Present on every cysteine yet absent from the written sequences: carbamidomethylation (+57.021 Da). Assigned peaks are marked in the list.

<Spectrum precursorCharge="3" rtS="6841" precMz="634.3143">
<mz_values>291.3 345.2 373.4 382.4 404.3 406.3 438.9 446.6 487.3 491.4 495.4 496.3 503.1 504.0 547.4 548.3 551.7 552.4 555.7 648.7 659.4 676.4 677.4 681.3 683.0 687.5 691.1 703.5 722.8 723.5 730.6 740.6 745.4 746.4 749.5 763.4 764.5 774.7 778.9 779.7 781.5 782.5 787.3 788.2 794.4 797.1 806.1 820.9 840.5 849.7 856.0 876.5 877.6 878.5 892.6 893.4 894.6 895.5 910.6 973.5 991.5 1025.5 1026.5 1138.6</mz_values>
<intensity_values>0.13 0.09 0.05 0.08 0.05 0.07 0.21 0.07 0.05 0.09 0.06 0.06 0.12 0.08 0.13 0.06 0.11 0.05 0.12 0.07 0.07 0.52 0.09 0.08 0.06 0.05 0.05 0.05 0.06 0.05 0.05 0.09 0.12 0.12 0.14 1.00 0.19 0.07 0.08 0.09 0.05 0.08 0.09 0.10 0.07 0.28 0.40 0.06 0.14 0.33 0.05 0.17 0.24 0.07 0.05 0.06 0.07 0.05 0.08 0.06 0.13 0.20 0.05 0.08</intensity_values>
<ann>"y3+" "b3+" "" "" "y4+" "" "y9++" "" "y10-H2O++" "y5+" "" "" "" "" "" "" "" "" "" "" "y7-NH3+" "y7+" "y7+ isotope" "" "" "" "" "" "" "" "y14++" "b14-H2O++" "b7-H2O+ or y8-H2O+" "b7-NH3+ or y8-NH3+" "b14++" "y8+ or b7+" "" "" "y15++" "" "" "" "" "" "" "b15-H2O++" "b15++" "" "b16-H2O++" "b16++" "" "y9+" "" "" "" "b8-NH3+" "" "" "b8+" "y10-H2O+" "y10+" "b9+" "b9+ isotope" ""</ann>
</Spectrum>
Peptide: KDTPSSFFDLSANSLSGK
Assignment confidence: 99%
Modifications: none
Monoisotopic mass: 1899.9214 Da
Error: -0.2 ppm
Matched intensity: 62%
Termini: one end was not made by the enzyme
Order not shown by the fragments: K1-T3, S5-F8, L10-S11, A12-N13, G17-K18

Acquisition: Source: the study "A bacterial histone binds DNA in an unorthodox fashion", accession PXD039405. The sample: organism: Bdellovibrio bacteriovorus; material: cells; extract: sucrose gradient top fraction (soluble cytosolic proteins); method: LTQ Orbitrap Velos, CID, 120 min stepped gradient. Digestion enzyme: trypsin. Fragmentation was carried out by CID. Expect fragment mass errors of up to 0.5 m/z.